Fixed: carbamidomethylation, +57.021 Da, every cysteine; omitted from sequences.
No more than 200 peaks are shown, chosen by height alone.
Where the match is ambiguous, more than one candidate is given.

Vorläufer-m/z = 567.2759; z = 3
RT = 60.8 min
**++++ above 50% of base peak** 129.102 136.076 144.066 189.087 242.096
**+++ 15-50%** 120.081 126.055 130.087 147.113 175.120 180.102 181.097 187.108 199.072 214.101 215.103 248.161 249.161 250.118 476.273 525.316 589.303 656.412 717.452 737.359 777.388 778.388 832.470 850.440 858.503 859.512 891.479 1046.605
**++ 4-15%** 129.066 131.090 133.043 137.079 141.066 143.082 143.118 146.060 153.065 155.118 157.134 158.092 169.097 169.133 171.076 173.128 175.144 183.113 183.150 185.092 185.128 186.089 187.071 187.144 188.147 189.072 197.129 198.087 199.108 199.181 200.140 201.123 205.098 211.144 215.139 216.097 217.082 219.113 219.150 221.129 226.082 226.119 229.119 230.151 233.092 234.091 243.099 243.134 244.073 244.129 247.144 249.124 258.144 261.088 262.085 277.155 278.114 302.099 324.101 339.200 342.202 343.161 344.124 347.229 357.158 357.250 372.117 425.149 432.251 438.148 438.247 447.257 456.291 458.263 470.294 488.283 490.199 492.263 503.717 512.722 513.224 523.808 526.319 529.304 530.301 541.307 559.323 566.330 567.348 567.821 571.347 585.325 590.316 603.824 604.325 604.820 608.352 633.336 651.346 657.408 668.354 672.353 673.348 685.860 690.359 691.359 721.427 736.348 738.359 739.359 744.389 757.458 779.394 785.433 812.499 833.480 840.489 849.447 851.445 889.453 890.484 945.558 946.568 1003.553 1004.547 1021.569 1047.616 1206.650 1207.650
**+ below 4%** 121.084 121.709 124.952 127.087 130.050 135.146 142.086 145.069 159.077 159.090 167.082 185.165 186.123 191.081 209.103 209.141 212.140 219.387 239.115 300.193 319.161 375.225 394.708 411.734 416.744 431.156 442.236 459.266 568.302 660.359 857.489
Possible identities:
1) DTNYCTLDKIEVTK (near certain)
PTMs: only the fixed ones
Mass error: -4.5 ppm
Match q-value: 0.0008
Observed mass: 1698.806 Da
Assigned peaks: [(129.10, "y1-H2O"), (130.09, "y1-NH3"), (131.09, "y1-NH3 iso1"), (133.04, "immonium C(cam)"), (136.08, "immonium Y"), (137.08, "immonium Y iso1"), (147.11, "y1"), (189.09, "a2"), (199.07, "b2-H2O"), (217.08, "b2"), (230.15, "y2-H2O"), (248.16, "y2"), (342.20, "int IEV"), (347.23, "y3"), (416.74, "y7++"), (425.15, "int YCT"), (438.15, "int NYC"), (458.26, "y4-H2O"), (459.27, "y4-H2O iso1"), (470.29, "int LDKI"), (476.27, "y4"), (490.20, "int CTLD"), (523.81, "y9++"), (571.35, "y5-H2O"), (603.82, "y10++"), (604.33, "y10++ iso1"), (717.45, "y6"), (945.56, "y8"), (946.57, "y8 iso1"), (1046.61, "y9"), (1047.62, "y9 iso1"), (1206.65, "y10"), (1207.65, "y10 iso1")]

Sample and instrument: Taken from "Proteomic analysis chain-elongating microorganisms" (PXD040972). Recorded for this sample: organism: Clostridium kluyveri-dominated enrichment culture; material: cell pellet; medium: mineral medium. Cleavage enzyme: trypsin. The measurements used Q Exactive as the mass spectrometer and HCD for fragmentation.